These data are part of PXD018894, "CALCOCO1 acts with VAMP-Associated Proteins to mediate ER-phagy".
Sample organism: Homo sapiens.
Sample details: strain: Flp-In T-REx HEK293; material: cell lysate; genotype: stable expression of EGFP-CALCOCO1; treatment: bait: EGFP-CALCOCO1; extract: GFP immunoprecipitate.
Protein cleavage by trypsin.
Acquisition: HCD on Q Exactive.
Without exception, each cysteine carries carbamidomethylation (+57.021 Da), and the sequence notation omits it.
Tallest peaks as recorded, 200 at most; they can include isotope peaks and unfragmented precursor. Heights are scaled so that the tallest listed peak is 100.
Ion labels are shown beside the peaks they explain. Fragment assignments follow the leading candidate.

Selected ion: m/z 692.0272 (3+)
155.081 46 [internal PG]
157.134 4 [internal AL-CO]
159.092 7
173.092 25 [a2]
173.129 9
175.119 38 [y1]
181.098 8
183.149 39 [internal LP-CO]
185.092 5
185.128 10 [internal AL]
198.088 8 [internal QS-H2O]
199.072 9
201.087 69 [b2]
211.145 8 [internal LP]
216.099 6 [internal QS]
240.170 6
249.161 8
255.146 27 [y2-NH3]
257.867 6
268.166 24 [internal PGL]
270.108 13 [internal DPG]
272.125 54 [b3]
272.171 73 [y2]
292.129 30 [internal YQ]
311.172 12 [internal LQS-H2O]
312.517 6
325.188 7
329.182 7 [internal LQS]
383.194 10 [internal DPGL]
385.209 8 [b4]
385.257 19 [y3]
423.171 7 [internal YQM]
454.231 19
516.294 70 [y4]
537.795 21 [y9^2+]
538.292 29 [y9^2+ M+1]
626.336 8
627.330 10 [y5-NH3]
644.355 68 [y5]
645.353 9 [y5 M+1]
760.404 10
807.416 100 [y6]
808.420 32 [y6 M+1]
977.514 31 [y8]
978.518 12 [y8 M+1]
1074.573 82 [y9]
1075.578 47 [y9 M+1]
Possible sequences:
#1 AEALQSIATDPGLYQMLPR, 99%
Chemical formula: C91H148N24O29S
Precursor mass error: +1.6 ppm
Backbone bonds with an ion: 11 of 18
Protein's organism: Homo sapiens
Order not shown by the fragments: A1-E2, Q5-D10, G12-L13